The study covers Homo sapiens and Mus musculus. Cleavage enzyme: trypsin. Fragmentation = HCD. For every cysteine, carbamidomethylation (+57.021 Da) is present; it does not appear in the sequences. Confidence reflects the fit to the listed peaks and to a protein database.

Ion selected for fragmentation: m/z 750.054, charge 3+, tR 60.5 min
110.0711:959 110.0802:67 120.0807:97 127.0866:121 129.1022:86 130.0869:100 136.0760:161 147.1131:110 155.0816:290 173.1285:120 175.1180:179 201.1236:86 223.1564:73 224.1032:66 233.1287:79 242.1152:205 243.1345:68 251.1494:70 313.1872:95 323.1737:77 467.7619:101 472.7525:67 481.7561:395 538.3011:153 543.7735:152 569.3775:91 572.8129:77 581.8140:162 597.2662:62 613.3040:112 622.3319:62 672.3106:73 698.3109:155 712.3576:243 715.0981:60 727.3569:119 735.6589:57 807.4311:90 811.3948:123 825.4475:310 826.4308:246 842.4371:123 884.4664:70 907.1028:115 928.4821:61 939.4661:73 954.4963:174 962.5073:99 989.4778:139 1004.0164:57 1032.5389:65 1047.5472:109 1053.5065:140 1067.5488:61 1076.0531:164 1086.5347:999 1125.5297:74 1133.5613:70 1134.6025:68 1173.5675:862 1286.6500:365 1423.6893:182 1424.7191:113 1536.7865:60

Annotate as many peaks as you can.
immonium H = 110.0711, immonium F = 120.0807, a2+ = 127.0866, immonium Y = 136.0760, b2+ = 155.0816, internal LS-CO = 173.1285, y1+ = 175.1180, internal LS = 201.1236, internal LH-CO = 223.1564, b3-H2O+ = 224.1032, b3+ = 242.1152, internal LH = 251.1494, b4-H2O+ = 323.1737, b10-H2O++ = 472.7525, b10++ = 481.7561, b11++ = 538.3011, y8++ = 543.7735, b12-H2O++ = 572.8129, b12++ = 581.8140, b7+ = 613.3040, b8+ = 712.3576, y5+ = 727.3569, b9-H2O+ = 807.4311, b9+ = 825.4475, y6+ = 826.4308, y16++ = 954.4963, b10+ = 962.5073, y7+ = 989.4778, y17++ = 1004.0164, y18++ = 1047.5472, y19-NH3++ = 1067.5488, y19++ = 1076.0531, y8+ = 1086.5347, y9+ = 1173.5675, y10+ = 1286.6500, y11+ = 1423.6893, y12+ = 1536.7865

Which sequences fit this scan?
{"PGSVNSAVLHLSPYVNYQFR": "99%"}

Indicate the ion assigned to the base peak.
That's y8+ at m/z 1086.5347, in other words the last 8 residues (PYVNYQFR), charge 1+.

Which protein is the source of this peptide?
Neurofascin (Nfasc, Q810U3, Mus musculus), residues 682 to 701.